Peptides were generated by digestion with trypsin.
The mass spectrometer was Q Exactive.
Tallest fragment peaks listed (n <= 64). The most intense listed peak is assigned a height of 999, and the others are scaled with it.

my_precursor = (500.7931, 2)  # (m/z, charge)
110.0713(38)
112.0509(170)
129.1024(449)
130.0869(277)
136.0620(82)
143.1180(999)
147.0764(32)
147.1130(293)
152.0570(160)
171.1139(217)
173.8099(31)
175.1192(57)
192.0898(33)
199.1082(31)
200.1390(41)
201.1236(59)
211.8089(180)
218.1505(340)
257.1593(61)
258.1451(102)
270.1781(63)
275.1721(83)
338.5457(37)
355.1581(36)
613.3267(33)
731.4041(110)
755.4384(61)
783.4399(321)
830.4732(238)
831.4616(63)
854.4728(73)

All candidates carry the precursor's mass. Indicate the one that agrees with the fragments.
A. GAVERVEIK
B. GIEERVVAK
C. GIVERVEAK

C fits best.

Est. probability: 0.98
Peak labels:
mz,ion
129.1024,y1-18
130.0869,y1-17
143.1180,a2
147.1130,y1
171.1139,b2
200.1390,y2-18
201.1236,y2-17
218.1505,y2
270.1781,b3
731.4041,y6
755.4384,a7
783.4399,b7
830.4732,y7
854.4728,b8